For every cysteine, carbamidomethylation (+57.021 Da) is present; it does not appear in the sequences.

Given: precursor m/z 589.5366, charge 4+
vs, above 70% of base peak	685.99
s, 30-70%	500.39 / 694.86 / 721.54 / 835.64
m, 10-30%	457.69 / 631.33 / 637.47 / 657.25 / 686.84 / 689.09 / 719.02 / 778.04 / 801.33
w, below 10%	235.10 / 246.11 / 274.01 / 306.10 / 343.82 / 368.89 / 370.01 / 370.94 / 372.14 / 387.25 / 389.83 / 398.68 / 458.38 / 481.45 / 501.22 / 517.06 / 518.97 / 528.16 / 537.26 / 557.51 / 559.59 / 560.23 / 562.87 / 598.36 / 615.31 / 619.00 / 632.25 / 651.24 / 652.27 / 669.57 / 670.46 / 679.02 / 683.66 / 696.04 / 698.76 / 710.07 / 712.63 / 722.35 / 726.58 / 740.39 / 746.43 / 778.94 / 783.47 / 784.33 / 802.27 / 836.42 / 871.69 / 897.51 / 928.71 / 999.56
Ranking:
1) CLLNNADLAPHHPK(fo)DPVEMR | 0.85
Mods: formylation on K14 | Chemical formula: C100H159N31O31S2 | Calculated monoisotopic mass: 2354.1260 Da | Matched intensity: 67% | Cleavages seen: 12 of 19 | Observed mass: 2354.117 Da | Order not shown by the fragments: C1-L2, P13-K14, P16-E18, M19-R20
Peak identities:
m/z 246.11: a2
m/z 274.01: b2
m/z 306.10: y2
m/z 387.25: b3
m/z 457.69: y11+++ or b8++
m/z 500.39: y8++
m/z 518.97: y13+++
m/z 557.51: y14+++
m/z 615.31: b5
m/z 631.33: y5
m/z 632.25: y5 isotope
m/z 637.47: y10++
m/z 657.25: y17+++
m/z 679.02: b12++
m/z 685.99: y11++
m/z 694.86: y18+++
m/z 721.54: y12++
m/z 746.43: y6
m/z 778.04: y13++
m/z 801.33: b7
m/z 802.27: b7 isotope
m/z 835.64: y14++
m/z 999.56: y8

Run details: Species in the dataset: Mus musculus and Rattus norvegicus. Brain or neuron membrane fractions solubilized in CL-91, affinity-purified, run briefly on SDS-PAGE, lanes cut in two sections, in-gel trypsin digest; nanoLC C18, acetic acid/acetonitrile gradient, Orbitrap Elite (CID top10) or Q Exactive HF-X (HCD top25), positive mode. Sample conditions: material: brain membrane fraction; treatment: affinity purification with anti-PTPRS; method: Orbitrap Elite, CID top10. The protease used was trypsin. MS2 fragmentation method: CID. Low-resolution MS/MS; allow 0.5 m/z on fragment masses.